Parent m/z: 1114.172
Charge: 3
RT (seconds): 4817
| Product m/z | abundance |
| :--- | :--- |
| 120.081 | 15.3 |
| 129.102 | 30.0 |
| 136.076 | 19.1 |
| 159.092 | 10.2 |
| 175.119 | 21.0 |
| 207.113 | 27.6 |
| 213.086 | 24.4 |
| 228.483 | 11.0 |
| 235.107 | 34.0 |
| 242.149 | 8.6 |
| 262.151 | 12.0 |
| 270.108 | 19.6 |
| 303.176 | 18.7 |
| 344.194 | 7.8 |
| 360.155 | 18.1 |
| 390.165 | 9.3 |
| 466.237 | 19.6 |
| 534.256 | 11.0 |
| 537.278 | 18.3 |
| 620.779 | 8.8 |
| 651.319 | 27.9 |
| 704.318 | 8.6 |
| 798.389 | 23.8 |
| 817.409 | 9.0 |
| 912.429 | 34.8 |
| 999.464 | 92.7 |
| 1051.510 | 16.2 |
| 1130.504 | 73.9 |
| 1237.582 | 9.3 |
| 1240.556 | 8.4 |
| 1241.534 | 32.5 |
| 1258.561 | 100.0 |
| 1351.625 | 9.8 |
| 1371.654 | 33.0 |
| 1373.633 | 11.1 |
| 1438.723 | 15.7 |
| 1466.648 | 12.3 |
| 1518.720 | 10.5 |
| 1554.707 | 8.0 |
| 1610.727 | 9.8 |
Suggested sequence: AYIGEKPYEWNDSGPDFIQMSNFNAYQR (high)
Mods: none; Molecular formula: C151H210N38O47S; Monoisotopic mass: 3339.4931 Da; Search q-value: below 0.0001; Species: Homo sapiens; Order taken from the database: A1-Y2, I3-E5, K6-E9, S13-G14, P15-D16
Fragment annotation:
immonium F: 120.081
immonium Y: 136.076
immonium W: 159.092
y1: 175.119
a2: 207.113
int. PD: 213.086
b2: 235.107
int. IQ: 242.149
int. GPD: 270.108
y2: 303.176
int. PDF: 360.155
int. PYE: 390.165
y3: 466.237
b5: 534.256
y4: 537.278
y10-H2O^2: 620.779
y5: 651.319
y6: 798.389
y7: 912.429
y8: 999.464
b9: 1051.510
y9: 1130.504
b10: 1237.582
y10-H2O: 1240.556
y10-NH3: 1241.534
y10: 1258.561
b11: 1351.625
y11: 1371.654
b12: 1466.648
y12: 1518.720
b14: 1610.727

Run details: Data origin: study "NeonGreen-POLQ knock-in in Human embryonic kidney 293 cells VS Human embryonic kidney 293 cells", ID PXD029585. Origin (species): Homo sapiens. Pull-down of endogenously NeonGreen-tagged DNA polymerase theta (Polθ) from nuclear extracts of HEK-293T knock-in cells to identify its binding partners, compared with the same beads incubated in extracts of untagged parental HEK cells. The study addresses how Polθ repairs DNA double-strand breaks in mitosis and interacts with homologous recombination proteins; three independent experiments were analysed. Sample conditions: strain: HEK-293T; material: nuclear extract; extract: mNeonGreen-Trap immunoprecipitation. Enzyme: trypsin. Setup: Orbitrap Exploris 480, HCD.